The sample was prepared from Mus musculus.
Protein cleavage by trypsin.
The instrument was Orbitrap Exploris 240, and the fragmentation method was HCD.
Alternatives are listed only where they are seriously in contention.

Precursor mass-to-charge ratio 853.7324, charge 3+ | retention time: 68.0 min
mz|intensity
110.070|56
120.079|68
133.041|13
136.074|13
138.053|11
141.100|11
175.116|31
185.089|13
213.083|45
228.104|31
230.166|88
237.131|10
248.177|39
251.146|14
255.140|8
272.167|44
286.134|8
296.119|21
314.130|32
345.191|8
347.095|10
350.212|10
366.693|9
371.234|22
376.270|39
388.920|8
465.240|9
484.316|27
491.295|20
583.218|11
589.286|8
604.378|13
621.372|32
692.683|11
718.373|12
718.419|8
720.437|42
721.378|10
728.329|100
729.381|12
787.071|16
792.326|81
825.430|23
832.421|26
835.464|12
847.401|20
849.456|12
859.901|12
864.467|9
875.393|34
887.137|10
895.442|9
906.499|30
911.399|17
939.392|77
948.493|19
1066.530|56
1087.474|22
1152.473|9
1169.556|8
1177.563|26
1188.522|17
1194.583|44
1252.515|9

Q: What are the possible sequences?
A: (+229.16)-M(+15.99)ENGDFPDTIQC(+57.02)ADVHLVPR
Estimated confidence: 99%

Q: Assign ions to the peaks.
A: 728.33 y19+++ | 230.17 intact tag | 792.33 b5 | 939.39 b6 | 120.08 Imm-F | 110.07 Imm-H | 1066.53 y9 | 213.08 internal PD | 272.17 y2 | 1194.58 y10 | 720.44 y6 | 875.39 b6-CH4SO | 621.37 y5 | 314.13 internal PDT | 175.12 y1 | 906.50 y8 | 484.32 y4 | 1177.56 y10-NH3 | 371.23 y3 | 1087.47 b8-CH4SO | 296.12 internal PDT-H2O | 911.40 a6 | 1188.52 b9-CH4SO | 251.15 internal HL | 133.04 Imm-C(cam) | 185.09 internal PD-CO | 835.46 y7 | 237.13 internal VH | 347.10 internal C(+57.02)AD | 350.21 internal VHL | 1252.52 b9 | 465.24 internal DVHL | 286.13 internal ADV | 255.14 y2-NH3 | 589.29 y10-NH3++